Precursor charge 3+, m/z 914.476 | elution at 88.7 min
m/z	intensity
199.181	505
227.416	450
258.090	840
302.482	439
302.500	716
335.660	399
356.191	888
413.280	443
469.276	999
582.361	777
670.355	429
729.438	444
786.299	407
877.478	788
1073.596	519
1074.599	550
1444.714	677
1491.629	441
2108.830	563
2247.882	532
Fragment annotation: 877.478 y7, 1073.596 y9, 1444.714 y12, 356.191 b3, 469.276 b4, 582.361 b5, 1074.599 y9 iso1
Putative peptide: [Carbamidomethyl]-VAQLIVIASDETPC[Carbamidomethyl]NPVPESYLIR (prob. 0.35)
Precursor neutral mass: 2740.406 Da

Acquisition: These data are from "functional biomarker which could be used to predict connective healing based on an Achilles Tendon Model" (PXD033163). Sample source (organism): Homo sapiens. Sample conditions: material: Achilles tendon biopsy; clinical group: acute Achilles tendon rupture; method: C18 nanoLC, Q Exactive HF, data-dependent HCD. Proteins were cut into peptides with trypsin. Fragmentation: HCD.